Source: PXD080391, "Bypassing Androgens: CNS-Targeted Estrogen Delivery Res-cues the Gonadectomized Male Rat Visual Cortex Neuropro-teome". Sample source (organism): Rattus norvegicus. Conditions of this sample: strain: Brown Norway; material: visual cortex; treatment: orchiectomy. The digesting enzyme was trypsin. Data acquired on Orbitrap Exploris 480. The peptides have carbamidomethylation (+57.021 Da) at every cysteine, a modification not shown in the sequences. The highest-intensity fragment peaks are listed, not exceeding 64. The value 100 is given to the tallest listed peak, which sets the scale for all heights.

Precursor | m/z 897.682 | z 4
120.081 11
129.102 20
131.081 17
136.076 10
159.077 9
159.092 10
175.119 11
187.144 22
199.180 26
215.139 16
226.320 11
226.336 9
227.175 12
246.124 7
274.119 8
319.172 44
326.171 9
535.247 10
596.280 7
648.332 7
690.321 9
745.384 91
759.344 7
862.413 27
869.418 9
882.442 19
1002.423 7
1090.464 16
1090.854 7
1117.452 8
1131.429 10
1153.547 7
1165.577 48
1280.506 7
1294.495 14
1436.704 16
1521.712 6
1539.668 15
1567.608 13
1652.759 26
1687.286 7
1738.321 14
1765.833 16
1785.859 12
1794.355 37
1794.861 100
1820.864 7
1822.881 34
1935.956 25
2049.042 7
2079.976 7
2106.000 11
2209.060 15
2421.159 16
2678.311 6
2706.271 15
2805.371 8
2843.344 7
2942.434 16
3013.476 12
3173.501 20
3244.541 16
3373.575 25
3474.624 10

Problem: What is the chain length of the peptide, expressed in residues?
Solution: Residue count: 31.

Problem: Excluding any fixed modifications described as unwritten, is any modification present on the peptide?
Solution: No modification to report.

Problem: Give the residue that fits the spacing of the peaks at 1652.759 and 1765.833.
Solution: Peak-to-peak difference 113.074; matches leucine or isoleucine (L/I), residue mass 113.084.

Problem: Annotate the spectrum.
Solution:
m/z 175.119: y1 +R
m/z 319.172: y3 +GS
m/z 535.247: y5 +TD
m/z 648.332: y6 +L
m/z 745.384: y7 +P
m/z 882.442: y8 +H
m/z 1165.577: y10 +PW
m/z 1436.704: y12 +RD
m/z 862.413: y15²⁺ +ATD
m/z 1822.881: y16 +V
m/z 2049.042: y18 +LL
m/z 2421.159: y21 +PDC
m/z 2805.371: y24 +LRD
m/z 2942.434: y25 +H
m/z 3013.476: y26 +A
m/z 3173.501: y27 +C
m/z 3244.541: y28 +A
m/z 3373.575: y29 +E
m/z 1687.286: y29²⁺
m/z 3474.624: y30 +T
m/z 869.418: y30⁴⁺
m/z 215.139: b2 +LT
m/z 690.321: b12²⁺
m/z 1539.668: b13 +C
m/z 1652.759: b14 +L
m/z 1765.833: b15 +L
m/z 1935.956: b17 +VA
m/z 2706.271: b23
m/z 2843.344: b24 +H
m/z 1153.547: y20-H2O²⁺
m/z 326.171: b3-H2O
m/z 187.144: a2
m/z 1794.355: precursor²⁺
m/z 199.180: internal-LL-CO
m/z 227.175: internal-LL
m/z 274.119: internal-CL
m/z 159.092: imm W
m/z 1794.861: precursor²⁺ iso1

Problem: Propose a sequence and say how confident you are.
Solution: LTEACAHLRDPDCLLVATDRDPWHPLTDGSR
P(correct): 0.99
Could also be: nothing close